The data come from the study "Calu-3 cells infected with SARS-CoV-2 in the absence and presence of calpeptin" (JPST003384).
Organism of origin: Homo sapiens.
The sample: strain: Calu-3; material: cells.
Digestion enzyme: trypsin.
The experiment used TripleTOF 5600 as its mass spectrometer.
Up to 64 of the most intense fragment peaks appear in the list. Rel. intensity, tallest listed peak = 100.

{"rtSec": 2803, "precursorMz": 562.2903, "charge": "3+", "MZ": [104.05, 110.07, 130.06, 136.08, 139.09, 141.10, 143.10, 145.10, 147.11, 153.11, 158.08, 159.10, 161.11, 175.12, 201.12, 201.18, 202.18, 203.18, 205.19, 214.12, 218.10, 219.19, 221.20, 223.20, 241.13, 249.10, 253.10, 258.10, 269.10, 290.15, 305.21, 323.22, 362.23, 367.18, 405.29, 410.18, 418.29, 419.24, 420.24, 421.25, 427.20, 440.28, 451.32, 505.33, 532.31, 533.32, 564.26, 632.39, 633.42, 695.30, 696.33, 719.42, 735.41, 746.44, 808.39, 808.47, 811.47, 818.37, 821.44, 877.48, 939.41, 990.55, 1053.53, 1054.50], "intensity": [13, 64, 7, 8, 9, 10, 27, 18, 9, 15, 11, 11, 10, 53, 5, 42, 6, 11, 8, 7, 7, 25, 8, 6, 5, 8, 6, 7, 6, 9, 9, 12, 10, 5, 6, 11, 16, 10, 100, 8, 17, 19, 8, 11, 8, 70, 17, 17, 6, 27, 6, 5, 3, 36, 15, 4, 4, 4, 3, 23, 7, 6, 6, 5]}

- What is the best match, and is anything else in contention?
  {"(itraq8)-DIVNMLMHHDR": 0.99}

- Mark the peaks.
  104.05	M immonium
110.07	H immonium
175.12	y1
214.12	internal VN
290.15	y2
410.18	y3-NH3
420.24	b1
427.20	y3
505.33	a2
533.32	b2
564.26	y4
632.39	b3
695.30	y5
746.44	b4
808.39	y6
877.48	b5
990.55	b6

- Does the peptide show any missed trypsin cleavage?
  No, none.

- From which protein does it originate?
  Glycogen phosphorylase, brain form (PYGB, P11216), residues 761 to 771; the same sequence is also encoded elsewhere (other genes: 2).

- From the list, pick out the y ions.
  y1, y2, y3, y4, y5 and y6.

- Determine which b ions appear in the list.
  b1, b2, b3, b4, b5 and b6.